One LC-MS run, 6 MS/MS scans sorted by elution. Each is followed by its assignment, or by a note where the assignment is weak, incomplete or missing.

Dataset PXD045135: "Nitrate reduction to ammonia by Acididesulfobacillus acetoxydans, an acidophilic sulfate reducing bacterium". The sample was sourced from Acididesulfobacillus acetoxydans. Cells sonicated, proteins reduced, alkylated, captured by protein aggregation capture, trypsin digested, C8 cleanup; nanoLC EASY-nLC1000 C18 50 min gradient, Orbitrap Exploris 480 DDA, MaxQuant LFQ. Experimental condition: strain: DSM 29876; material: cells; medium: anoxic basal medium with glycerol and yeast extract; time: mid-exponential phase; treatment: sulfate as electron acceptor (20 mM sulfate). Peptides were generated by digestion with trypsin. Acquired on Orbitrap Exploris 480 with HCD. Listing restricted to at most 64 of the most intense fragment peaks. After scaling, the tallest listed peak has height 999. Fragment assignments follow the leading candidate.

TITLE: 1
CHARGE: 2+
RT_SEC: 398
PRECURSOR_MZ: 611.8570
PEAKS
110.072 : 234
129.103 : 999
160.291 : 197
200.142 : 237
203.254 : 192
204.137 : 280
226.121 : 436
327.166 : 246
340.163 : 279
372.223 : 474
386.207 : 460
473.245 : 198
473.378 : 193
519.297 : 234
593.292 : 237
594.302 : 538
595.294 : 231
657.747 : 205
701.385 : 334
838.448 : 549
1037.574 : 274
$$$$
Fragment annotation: immonium H = 110.07 | y1-H2O = 129.10 | y2 = 204.14 | internal-PAG = 226.12 | y4 = 372.22 | y10²⁺ = 519.30 | y7 = 701.39 | y8 = 838.45 | y10 = 1037.57
Proposed peptides:
#1 ALAKHTDLPAGK as its M+1 isotope, probability 0.90

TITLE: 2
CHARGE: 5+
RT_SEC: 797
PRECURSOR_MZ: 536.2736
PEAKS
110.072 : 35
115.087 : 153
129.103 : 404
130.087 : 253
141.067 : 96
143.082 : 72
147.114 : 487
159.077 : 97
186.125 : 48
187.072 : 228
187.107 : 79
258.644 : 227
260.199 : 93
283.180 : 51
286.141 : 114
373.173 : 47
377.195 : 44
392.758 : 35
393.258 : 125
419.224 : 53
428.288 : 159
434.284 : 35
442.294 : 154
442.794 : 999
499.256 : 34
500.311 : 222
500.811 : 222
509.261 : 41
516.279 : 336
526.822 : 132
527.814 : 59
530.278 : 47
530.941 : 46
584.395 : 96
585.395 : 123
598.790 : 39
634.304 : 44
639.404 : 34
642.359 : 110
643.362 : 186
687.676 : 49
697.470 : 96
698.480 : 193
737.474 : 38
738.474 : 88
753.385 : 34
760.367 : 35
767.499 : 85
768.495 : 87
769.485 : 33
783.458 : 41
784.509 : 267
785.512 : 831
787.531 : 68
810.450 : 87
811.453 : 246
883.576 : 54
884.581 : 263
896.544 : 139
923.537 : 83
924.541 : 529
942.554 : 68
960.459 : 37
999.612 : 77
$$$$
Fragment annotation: immonium H = 110.07 | a2 = 115.09 | b2 = 143.08 | y5²⁺ = 258.64 | b7²⁺ = 377.20 | y4 = 419.22 | y5-NH3 = 499.26 | y5 = 516.28 | b11-H2O²⁺ = 598.79 | b12-H2O²⁺ = 634.30 | b20³⁺ = 687.68 | b7 = 753.39 | b14²⁺ = 760.37
Proposed peptides:
#1 AAGYRPHTSWSAPHIKGN[+0.9840]GATPGKTN, probability 0.60

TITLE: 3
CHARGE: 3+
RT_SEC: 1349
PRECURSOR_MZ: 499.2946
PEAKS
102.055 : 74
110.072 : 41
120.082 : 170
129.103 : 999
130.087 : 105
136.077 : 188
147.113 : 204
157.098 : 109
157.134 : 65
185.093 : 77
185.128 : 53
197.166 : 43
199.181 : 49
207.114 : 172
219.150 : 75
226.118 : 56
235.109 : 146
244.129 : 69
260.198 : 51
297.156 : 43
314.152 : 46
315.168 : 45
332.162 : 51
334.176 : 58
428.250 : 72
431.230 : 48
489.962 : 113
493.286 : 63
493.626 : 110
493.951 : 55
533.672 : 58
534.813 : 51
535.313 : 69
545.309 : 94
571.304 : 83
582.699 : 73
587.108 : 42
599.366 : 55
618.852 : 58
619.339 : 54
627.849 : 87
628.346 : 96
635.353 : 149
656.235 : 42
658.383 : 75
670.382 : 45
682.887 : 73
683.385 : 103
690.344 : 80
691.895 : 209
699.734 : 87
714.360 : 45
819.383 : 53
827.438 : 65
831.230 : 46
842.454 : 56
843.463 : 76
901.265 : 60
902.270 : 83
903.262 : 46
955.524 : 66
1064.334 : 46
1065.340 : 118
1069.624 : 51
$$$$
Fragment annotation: immonium E = 102.06 | y1-H2O = 129.10 | y1-NH3 = 130.09 | y1 = 147.11 | a2 = 157.13 | b2 = 185.13 | y2 = 260.20 | internal-NS[-18.0106]L = 297.16 | internal-ADK = 315.17 | b4 = 428.25 | prec-H2O³⁺ = 493.29 | y9²⁺ = 534.81 | y5 = 599.37 | y12-H2O²⁺ = 682.89 | y12-NH3²⁺ = 683.39 | y12²⁺ = 691.90 | y7 = 842.45 | y8 = 955.52
Proposed peptides:
#1 IADKIIENRNS[-18.0106]LK, probability 0.75
#2 IADKIIE[-18.0106]NRNSLK, probability 0.10

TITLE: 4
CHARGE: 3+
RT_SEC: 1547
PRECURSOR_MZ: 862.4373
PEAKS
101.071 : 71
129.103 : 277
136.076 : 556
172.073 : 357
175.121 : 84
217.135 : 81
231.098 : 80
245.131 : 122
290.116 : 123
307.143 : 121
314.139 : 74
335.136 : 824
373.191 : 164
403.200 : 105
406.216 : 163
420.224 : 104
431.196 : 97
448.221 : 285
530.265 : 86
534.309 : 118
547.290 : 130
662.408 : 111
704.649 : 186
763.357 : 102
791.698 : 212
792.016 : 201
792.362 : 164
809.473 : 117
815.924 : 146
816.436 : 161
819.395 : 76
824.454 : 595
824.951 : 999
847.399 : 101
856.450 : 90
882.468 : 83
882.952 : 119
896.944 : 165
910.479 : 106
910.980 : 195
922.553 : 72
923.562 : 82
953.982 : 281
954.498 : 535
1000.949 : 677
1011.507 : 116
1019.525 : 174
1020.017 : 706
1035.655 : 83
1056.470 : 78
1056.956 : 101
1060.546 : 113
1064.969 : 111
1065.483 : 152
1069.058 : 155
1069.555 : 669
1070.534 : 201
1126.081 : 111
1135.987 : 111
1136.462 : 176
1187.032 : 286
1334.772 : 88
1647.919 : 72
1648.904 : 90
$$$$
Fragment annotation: y1-H2O = 129.10 | immonium Y = 136.08 | b2 = 172.07 | a3 = 307.14 | internal-DPT = 314.14 | b3 = 335.14 | y4 = 406.22 | b4-NH3 = 431.20 | b4 = 448.22 | b5-NH3 = 530.27 | y5 = 534.31 | b5 = 547.29 | y6 = 662.41 | y7 = 809.47 | y15-H2O²⁺ = 815.92 | y15-NH3²⁺ = 816.44 | y15²⁺ = 824.95 | prec-H2O³⁺ = 856.45 | y16²⁺ = 882.47 | y17²⁺ = 910.98 | y8 = 922.55 | y8 M+1 = 923.56 | y18²⁺ = 954.50 | y19-NH3²⁺ = 1011.51 | y19²⁺ = 1020.02 | y9 = 1035.66 | y20-H2O²⁺ = 1060.55 | y20²⁺ = 1069.56 | y21²⁺ = 1126.08 | y15 = 1648.90
Proposed peptides:
#1 GNYIVMSGDPTDN[+0.9840]NALLFKKGAMK, probability 0.35
#2 GNYIVMSGDPTDNN[+0.9840]ALLFKKGAMK, probability 0.25

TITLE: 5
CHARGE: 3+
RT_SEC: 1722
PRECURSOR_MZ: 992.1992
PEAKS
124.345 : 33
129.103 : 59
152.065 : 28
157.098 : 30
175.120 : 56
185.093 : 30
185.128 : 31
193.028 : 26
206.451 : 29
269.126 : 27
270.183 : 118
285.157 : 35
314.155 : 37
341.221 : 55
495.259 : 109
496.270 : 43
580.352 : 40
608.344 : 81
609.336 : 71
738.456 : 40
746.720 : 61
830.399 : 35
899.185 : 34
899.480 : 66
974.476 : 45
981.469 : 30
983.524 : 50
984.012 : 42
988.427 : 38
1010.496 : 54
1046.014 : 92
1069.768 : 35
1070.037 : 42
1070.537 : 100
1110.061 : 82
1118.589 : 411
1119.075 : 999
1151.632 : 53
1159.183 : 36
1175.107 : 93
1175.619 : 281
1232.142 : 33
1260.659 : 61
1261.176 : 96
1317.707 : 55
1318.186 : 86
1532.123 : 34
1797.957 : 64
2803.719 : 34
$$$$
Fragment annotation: a2 = 129.10 | b2 = 157.10 | internal-IA = 185.13 | b3 = 270.18 | internal-NGI = 285.16 | b4 = 341.22 | b6-NH3 = 495.26 | b7-NH3 = 608.34 | y5 = 609.34 | b8 = 738.46 | y16²⁺ = 899.48 | y19²⁺ = 1070.54 | y20-H2O²⁺ = 1110.06 | y20²⁺ = 1119.08 | b23-NH3²⁺ = 1175.11 | y21²⁺ = 1175.62 | y22²⁺ = 1232.14 | y23²⁺ = 1260.66
Proposed peptides:
#1 GVIANGILPPNMPGYKQ[+0.9840]NPAGFKYDLAK, probability 0.55
#2 GVIANGILPPNMPGYKQN[+0.9840]PAGFKYDLAK, probability 0.20

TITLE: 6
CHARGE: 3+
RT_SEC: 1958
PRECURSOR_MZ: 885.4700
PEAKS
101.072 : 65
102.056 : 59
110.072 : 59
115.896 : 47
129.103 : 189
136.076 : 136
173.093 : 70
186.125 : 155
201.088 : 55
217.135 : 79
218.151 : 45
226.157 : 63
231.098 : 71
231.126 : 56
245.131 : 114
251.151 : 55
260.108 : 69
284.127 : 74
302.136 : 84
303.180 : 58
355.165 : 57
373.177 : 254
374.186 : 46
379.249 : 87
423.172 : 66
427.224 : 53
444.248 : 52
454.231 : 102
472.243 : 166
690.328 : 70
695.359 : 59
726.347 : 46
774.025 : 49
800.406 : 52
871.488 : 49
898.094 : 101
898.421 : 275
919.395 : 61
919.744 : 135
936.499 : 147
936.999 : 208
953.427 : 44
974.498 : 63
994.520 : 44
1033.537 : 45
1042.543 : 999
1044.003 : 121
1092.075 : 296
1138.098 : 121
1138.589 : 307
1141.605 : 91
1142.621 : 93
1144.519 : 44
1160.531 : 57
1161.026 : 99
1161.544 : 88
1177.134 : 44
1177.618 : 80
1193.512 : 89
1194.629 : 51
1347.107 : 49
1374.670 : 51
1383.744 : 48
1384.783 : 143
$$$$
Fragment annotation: immonium Q = 101.07 | immonium E = 102.06 | b2 = 173.09 | b3-H2O = 284.13 | b3 = 302.14 | y2 = 303.18 | b4-H2O = 355.17 | b4 = 373.18 | a5 = 444.25 | b5-H2O = 454.23 | b5 = 472.24 | y15²⁺ = 936.50 | y15²⁺ M+1 = 937.00 | y17-H2O²⁺ = 1033.54 | y17²⁺ = 1042.54 | y18²⁺ = 1092.08 | y19²⁺ = 1141.61 | y20²⁺ = 1177.13
Proposed peptides:
#1 ATEAVVPDFW[+15.9949]QSAPLERPVIEQR, probability 0.30